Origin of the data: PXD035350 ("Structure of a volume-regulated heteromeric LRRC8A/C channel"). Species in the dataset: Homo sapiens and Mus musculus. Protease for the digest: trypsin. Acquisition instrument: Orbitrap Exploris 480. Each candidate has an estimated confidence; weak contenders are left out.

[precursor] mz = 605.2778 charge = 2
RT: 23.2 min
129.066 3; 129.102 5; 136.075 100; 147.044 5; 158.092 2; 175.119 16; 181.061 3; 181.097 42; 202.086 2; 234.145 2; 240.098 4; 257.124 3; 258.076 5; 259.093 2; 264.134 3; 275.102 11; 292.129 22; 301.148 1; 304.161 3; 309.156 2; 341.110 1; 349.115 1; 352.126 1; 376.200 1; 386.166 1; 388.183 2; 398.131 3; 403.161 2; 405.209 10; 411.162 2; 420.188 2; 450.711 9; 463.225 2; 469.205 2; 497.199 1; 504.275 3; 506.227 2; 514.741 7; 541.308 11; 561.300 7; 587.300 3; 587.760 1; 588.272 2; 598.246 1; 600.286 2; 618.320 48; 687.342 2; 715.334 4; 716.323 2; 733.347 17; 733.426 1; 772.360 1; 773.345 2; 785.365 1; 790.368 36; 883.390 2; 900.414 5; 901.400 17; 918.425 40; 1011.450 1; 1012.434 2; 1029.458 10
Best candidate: YQQGN[Deamidated]GGVTER
Estimated confidence: 99%
Formula: C49H76N16O20 | Precursor mass error: -0.9 ppm | Share of listed intensity explained: 76% | Backbone bonds with an ion: 9 of 10 | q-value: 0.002
Fragment matches:
imm(Y) 136.075
y1-NH3 158.092
y1 175.119
internal QQ 257.124
a2 264.134
b2-NH3 275.102
b2 292.129
y6-NH3++ 301.148
y2 304.161
y3-NH3 388.183
b3-NH3 403.161
y3 405.209
b3 420.188
y9-H2O++ 450.711
y4 504.275
y10-H2O++ 514.741
y5 561.300
y6 618.320
y7-H2O 715.334
y7-NH3 716.323
y7 733.347
y8-H2O 772.360
y8-NH3 773.345
y8 790.368
y9-H2O 900.414
y9-NH3 901.400
y9 918.425
y10-NH3 1029.458